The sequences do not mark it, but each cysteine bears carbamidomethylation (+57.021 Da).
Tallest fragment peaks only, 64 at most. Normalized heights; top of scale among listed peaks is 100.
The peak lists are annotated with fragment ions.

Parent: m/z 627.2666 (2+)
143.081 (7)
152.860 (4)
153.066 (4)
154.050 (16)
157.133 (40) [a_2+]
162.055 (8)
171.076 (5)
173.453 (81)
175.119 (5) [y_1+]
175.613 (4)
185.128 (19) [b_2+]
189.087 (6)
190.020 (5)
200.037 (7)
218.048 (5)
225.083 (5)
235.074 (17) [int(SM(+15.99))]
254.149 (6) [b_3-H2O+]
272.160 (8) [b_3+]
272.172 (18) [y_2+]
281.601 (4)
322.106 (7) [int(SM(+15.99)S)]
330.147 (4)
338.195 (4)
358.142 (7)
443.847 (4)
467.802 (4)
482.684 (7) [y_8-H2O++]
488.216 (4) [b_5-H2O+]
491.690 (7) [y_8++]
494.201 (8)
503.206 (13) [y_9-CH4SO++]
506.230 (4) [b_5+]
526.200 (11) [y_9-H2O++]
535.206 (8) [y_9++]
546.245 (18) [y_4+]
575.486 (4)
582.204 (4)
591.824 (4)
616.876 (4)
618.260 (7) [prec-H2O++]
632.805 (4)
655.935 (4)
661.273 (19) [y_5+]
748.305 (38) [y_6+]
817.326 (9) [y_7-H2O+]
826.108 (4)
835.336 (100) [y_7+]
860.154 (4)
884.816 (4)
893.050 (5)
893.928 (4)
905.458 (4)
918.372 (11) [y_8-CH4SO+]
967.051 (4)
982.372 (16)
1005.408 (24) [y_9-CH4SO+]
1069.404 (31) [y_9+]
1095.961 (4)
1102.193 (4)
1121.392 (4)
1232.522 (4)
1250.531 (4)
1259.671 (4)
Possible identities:
1. ALSM(+15.99)SSDCNPR - near certain, 99%
Theoretical neutral mass: 1252.5176 Da; Intensity explained: 60%; Cleavages seen: 8 of 10; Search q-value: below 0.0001; Protein match: Phosphoribosylformylglycinamidine synthase subunit PurL (purL, A0AA86AMW5); Protein positions: 453-463; Protein's organism: Sulfurospirillum multivorans; Neutral mass: 1252.519 Da; Order taken from the database: A1-L2, C8-N9

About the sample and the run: The study's record names Sulfurospirillum multivorans and Sulfurospirillum cavolei NBRC 109482. The digesting enzyme was trypsin. Instrument: Orbitrap Fusion; fragmentation: HCD.